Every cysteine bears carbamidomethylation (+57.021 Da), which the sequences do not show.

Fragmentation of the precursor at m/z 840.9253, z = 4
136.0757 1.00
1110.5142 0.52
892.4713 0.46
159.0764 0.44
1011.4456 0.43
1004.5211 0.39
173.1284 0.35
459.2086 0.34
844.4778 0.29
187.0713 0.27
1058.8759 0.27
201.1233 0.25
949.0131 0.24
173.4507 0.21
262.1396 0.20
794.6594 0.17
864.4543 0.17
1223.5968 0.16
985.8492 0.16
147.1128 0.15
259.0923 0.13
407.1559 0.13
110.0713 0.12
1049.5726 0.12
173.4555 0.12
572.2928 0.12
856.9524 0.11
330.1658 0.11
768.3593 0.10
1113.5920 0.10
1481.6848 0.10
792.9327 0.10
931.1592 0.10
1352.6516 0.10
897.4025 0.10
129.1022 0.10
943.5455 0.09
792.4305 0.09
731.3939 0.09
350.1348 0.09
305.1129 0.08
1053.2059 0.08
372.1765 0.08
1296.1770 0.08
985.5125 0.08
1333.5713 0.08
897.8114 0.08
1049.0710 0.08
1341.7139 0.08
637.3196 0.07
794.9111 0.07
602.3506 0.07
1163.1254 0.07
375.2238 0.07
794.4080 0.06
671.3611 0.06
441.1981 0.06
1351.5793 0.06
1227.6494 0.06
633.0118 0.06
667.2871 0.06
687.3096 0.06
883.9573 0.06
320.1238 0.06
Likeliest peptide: DAYGYTVHEVESLIAENKFNHVLENLIDK (0.99)
Molecular formula: C151H230N38O49
Calculated monoisotopic mass: 3359.6674 Da
Precursor mass error: +1.4 ppm
Matched intensity: 64%
Bond coverage: 22 of 28
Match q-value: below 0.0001
Protein: Phosphate acetyltransferase (pta, A0AA86DY27)
Species: Sulfurospirillum multivorans
Measured neutral mass: 3359.672 Da
Stretches of unproven order: D1-A2, T6-V7, N17-K18, F19-H21, N25-L26
Assignments:
110.0713 → imm. H
129.1022 → y1-H2O
136.0757 → imm. Y
147.1128 → y1
159.0764 → a2
187.0713 → b2
262.1396 → y2
350.1348 → b3
375.2238 → y3
407.1559 → b4
602.3506 → y5
633.0118 → y16(3+)
667.2871 → b12-H2O(2+)
671.3611 → y11(2+)
731.3939 → y6
792.4305 → y13(2+)
792.9327 → y13(2+) 13C
794.4080 → y27(4+)
794.6594 → y27(4+) 13C
794.9111 → y27(4+) 13C2
844.4778 → y7
856.9524 → y14(2+)
864.4543 → y22(3+)
883.9573 → y15-NH3(2+)
892.4713 → y15(2+)
931.1592 → y24(3+)
943.5455 → y8
949.0131 → y16(2+)
985.5125 → y25(3+)
985.8492 → y25(3+) 13C
1004.5211 → y26(3+)
1049.0710 → y18(2+)
1049.5726 → y18(2+) 13C
1058.8759 → y27(3+)
1113.5920 → y19(2+)
1163.1254 → y20(2+)
1227.6494 → y21(2+)
1296.1770 → y22(2+)
1333.5713 → b12-H2O
1341.7139 → y11
1351.5793 → b12
Probably mixed in: SIEEIVNEMEDFVK [z=2] - b2 201.1233, b3 330.1658, b4 459.2086, b5 572.2928, y5 637.3196, y6 768.3593, y7 897.4025, y8 1011.4456, y9 1110.5142, y10 1223.5968, y12 1481.6848

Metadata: Organisms in this study: Sulfurospirillum multivorans and Sulfurospirillum cavolei NBRC 109482. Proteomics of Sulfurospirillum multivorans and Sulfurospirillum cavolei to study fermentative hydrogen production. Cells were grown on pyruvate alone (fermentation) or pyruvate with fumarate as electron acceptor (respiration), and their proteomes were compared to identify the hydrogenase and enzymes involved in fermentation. The sample: material: cells; extract: crude extract, short SDS gel cleanup. Proteolysis was carried out with trypsin. Mass spectrometer Orbitrap Fusion, fragmentation HCD.